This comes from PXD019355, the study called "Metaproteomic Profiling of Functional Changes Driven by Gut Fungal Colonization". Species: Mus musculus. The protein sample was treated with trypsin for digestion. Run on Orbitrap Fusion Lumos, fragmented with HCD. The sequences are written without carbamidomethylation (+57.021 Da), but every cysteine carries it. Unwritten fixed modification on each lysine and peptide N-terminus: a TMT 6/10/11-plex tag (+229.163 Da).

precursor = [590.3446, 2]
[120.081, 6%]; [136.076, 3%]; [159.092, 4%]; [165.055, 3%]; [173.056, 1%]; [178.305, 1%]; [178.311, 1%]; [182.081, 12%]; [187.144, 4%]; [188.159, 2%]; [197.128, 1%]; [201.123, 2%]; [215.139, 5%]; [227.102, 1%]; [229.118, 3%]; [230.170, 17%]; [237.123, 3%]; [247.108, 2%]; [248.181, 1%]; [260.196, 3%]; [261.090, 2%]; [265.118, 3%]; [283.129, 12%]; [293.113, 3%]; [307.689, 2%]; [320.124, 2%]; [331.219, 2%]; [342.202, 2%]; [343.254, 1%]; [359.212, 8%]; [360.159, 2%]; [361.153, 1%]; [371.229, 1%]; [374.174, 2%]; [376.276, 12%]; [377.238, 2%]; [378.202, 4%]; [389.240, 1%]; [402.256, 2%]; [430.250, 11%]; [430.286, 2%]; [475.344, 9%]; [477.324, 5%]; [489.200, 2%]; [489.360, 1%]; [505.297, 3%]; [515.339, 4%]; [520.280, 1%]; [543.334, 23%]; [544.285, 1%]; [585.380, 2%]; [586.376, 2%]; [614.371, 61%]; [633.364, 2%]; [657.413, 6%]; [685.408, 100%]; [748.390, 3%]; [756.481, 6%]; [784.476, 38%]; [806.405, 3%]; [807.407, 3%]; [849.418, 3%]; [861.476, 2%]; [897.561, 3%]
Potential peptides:
* EALAAVLTY (very strong)
Modified residues: only the fixed ones | Molecular formula: C52[13C]4H91N10[15N]O16 | Explained intensity: 74% | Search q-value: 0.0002 | From protein: Protein transport protein Sec31A (Sec31a, Q3UPL0) | Residues: 650-658 | Organism: Mus musculus | Cleavage: one end was not made by the enzyme
Fragment assignments:
m/z 136.08: immonium Y
m/z 182.08: y1
m/z 187.14: internal LT-CO
m/z 197.13: internal LT-H2O
m/z 215.14: internal LT
m/z 230.17: cleaved tag
m/z 265.12: y2-H2O
m/z 283.13: y2
m/z 331.22: a1
m/z 359.21: b1
m/z 378.20: y3-H2O
m/z 402.26: a2
m/z 430.25: b2
m/z 515.34: a3
m/z 543.33: b3
m/z 586.38: a4
m/z 614.37: b4
m/z 657.41: a5
m/z 685.41: b5
m/z 756.48: a6
m/z 784.48: b6
m/z 897.56: b7